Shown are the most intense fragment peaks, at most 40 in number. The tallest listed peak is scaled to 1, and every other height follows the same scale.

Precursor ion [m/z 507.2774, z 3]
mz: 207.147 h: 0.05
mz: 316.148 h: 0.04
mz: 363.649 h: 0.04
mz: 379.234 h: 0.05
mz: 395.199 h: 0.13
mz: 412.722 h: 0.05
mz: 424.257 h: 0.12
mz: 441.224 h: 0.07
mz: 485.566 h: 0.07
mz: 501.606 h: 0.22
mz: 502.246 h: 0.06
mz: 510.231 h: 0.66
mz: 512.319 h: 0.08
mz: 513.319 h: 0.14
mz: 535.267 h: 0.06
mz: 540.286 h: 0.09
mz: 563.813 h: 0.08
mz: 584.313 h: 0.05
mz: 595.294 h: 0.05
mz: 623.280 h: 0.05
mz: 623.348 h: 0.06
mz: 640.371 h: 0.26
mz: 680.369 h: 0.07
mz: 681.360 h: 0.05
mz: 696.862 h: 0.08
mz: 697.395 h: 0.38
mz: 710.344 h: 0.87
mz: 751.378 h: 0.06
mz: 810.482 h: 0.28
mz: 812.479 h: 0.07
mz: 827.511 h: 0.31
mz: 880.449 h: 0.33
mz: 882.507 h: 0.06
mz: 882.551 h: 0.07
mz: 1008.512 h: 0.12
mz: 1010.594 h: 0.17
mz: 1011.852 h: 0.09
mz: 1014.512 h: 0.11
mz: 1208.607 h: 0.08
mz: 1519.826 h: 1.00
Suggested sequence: KIAQAQGLK(+72.02)DGYR (0.75)
Fragment matches:
- y3 +GYR, 395.199
- y4 +D, 510.231
- y5 +K(+72.02), 710.344
- y7 +GL, 880.449
- y8 +Q, 1008.512
- y9++ +A, 540.286
- b5, 512.319
- b6 +Q, 640.371
- b7 +G, 697.395
- b8 +L, 810.482
- b9 +K(+72.02), 1010.594
- y10-H2O++, 595.294
- b4-NH3, 424.257
- b6-NH3, 623.348
- b7-NH3, 680.369
- precursor-NH3+++, 501.606
- precursor, 1519.826
- int. K(+72.02)D, 316.148

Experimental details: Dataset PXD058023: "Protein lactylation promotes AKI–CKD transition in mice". The sample is from Mus musculus. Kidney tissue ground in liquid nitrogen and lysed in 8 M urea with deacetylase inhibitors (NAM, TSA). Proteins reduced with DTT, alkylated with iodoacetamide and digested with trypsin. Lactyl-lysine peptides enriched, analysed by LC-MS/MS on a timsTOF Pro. Experimental condition: material: kidney. The enzyme used for digestion was trypsin. These spectra were measured on timsTOF Pro. Multiply charged fragments may be listed at their singly charged m/z, since the data were charge-deconvoluted.